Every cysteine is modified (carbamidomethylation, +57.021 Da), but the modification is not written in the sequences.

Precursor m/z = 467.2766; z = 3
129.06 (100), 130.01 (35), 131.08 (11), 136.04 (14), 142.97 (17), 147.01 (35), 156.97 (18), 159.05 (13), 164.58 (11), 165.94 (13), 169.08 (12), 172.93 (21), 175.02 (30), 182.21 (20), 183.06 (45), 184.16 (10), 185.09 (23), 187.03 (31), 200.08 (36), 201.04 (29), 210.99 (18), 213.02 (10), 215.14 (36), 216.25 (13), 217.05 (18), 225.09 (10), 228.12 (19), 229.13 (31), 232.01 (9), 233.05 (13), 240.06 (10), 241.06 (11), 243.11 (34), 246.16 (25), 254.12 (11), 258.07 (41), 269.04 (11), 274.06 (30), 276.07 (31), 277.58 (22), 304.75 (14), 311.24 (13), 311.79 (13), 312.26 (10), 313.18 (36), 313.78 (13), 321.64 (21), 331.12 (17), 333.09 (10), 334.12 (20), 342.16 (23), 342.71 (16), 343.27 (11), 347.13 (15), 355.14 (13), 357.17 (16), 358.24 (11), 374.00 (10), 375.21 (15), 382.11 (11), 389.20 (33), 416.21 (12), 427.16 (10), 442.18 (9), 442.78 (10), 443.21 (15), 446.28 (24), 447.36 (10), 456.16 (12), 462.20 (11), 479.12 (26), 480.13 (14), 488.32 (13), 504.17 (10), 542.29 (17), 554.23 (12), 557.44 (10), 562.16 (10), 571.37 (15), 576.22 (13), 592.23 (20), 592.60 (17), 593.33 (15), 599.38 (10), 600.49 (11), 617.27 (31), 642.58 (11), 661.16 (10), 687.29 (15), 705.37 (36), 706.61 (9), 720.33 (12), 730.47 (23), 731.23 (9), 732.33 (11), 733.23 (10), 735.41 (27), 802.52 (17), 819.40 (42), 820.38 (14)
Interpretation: KAKQDVIEVIEK
Estimated confidence: 0.99
Molecular formula: C62H110N16O20
Matched intensity: 21%
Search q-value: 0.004
From protein: DNA-directed RNA polymerase II subunit RPB1 (POLR2A, P24928)
Protein positions: 708-719
Species: Homo sapiens
Precursor neutral mass: 1398.808 Da
Ions assigned: 129.06 (y(1)-H2O), 147.01 (y(1)), 183.06 (b(2)-NH3), 200.08 (b(2)), 229.13 (b(4)++), 276.07 (y(2)), 389.20 (y(3)), 456.16 (b(4)), 488.32 (y(4)), 617.27 (y(5)), 730.47 (y(6))

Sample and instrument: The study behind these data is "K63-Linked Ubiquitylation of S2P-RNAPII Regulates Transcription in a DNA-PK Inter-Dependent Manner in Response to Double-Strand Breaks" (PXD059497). Organism(s): Homo sapiens. Digestion protease: trypsin. Mass spectrometer Orbitrap Fusion Lumos, fragmentation HCD. Fragment tolerance: 0.5 m/z.